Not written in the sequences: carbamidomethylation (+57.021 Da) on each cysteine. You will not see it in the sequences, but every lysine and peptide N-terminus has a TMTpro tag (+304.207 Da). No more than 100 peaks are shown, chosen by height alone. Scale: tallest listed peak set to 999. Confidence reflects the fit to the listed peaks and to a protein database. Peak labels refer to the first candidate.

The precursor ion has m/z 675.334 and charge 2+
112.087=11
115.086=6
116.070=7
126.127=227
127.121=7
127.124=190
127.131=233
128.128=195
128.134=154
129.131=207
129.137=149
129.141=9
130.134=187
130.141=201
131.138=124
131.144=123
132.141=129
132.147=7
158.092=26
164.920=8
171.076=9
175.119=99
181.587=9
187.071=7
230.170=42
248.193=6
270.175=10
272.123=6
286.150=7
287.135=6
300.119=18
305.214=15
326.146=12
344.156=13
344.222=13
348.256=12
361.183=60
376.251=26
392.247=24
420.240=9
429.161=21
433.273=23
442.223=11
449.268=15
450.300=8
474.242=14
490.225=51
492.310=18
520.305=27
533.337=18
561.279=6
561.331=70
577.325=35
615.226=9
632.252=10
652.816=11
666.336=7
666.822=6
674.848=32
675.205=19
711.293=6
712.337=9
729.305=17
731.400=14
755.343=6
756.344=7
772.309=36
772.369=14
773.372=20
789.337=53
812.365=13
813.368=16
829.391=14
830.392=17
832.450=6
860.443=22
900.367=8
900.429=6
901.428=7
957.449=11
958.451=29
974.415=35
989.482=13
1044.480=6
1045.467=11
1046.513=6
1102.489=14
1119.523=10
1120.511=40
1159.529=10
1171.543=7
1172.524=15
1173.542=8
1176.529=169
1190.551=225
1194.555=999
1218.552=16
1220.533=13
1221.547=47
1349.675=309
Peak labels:
mz,ion
175.119,y1
361.183,y3
490.225,y4
789.337,y7
974.415,y9
376.251,b1
433.273,b2
561.331,b3
731.400,b5
860.443,b6
989.482,b7
1046.513,b8
158.092,y1-NH3
286.150,y2-H2O
287.135,y2-NH3
344.156,y3-NH3
772.309,y7-NH3
900.367,y8-NH3
348.256,a1
533.337,a3
832.450,a6
666.822,precursor-NH3++
112.087,immonium R-NH3
305.214,whole tag
126.127,reporter ion
127.121,reporter ion
127.124,reporter ion
127.131,reporter ion
128.128,reporter ion
128.134,reporter ion
129.131,reporter ion
129.137,reporter ion
129.141,reporter ion
130.134,reporter ion
130.141,reporter ion
131.138,reporter ion
131.144,reporter ion
132.141,reporter ion
132.147,reporter ion
ID: AGQP(ox)GEEGER [75%]
Precursor neutral mass: 1348.653 Da

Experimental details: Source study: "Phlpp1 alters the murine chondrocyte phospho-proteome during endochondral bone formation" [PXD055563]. Biological source: Mus musculus. Sample conditions: material: chondrocytes; extract: total protein (unenriched); fraction: 05. The digestion used trypsin. The data come from Orbitrap Fusion Lumos.